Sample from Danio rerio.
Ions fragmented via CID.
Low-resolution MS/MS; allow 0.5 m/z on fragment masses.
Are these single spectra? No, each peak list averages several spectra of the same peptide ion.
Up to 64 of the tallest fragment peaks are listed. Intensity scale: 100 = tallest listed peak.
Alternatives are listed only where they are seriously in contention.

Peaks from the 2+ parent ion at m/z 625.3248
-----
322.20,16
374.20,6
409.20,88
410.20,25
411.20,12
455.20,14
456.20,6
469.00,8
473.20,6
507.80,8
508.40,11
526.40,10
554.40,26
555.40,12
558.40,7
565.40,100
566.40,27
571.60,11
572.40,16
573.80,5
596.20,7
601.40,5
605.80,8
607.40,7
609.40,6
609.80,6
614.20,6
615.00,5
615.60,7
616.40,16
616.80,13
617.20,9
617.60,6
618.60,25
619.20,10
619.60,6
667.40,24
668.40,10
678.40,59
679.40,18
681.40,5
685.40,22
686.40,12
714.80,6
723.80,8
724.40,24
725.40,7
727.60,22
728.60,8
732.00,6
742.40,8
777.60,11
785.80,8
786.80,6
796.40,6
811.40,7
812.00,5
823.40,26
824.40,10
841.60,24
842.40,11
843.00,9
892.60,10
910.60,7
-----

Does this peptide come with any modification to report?
No modification to report.

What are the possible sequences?
  EDLDVIGVSFR [99%]

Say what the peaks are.
y2: 322.20
y3: 409.20
y3 M+1: 410.20
b4-H2O: 455.20
b4: 473.20
y4: 508.40
b5-H2O: 554.40
b5-H2O M+1: 555.40
y5: 565.40
y5 M+1: 566.40
b5: 572.40
prec-H2O(2+): 616.40
b6-H2O: 667.40
b6-H2O M+1: 668.40
y6: 678.40
y6 M+1: 679.40
b6: 685.40
b6 M+1: 686.40
b7-H2O: 724.40
b7-H2O M+1: 725.40
b7: 742.40
y7: 777.60
b8: 841.60
b8 M+1: 842.40
y8: 892.60
b9-H2O: 910.60

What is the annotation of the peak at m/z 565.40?
m/z 565.40 is due to y5, that is, the last 5 residues (GVSFR), charge 1+.

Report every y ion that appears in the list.
y2, y3, y4, y5, y6, y7 and y8.

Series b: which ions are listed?
b4, b5, b6, b7 and b8.